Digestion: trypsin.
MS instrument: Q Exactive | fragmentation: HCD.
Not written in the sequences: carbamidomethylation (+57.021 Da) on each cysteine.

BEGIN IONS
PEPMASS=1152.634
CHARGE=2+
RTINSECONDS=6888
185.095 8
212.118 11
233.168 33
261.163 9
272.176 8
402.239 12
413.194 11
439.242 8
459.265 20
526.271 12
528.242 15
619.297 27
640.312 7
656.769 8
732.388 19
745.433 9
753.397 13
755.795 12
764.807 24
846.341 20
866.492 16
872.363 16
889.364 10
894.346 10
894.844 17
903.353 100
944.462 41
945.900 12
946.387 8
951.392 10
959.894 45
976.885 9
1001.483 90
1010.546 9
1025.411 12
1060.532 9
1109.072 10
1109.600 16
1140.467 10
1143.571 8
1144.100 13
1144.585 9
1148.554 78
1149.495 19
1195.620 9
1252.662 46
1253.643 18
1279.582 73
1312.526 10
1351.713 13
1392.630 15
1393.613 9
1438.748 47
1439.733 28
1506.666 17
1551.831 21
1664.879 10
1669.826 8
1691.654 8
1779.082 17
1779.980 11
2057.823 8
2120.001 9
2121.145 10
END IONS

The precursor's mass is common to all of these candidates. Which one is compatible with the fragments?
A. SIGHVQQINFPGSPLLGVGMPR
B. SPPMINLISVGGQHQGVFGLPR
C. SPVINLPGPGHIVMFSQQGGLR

Selected: B, SPPMINLISVGGQHQGVFGLPR. The number of matched b and y ions is 1 for A, 14 for B and 2 for C.

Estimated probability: 98%
Assigned peaks: 185.095 (b2+); 272.176 (y2+); 526.271 (b5+); 640.312 (b6+); 745.433 (y7+); 753.397 (b7+); 866.492 (b8+); 1010.546 (y9+); 1109.600 (b11+); 1144.100 (parent-NH3++); 1195.620 (y11+); 1252.662 (y12+); 1351.713 (y13+); 1438.748 (y14+); 1551.831 (y15+)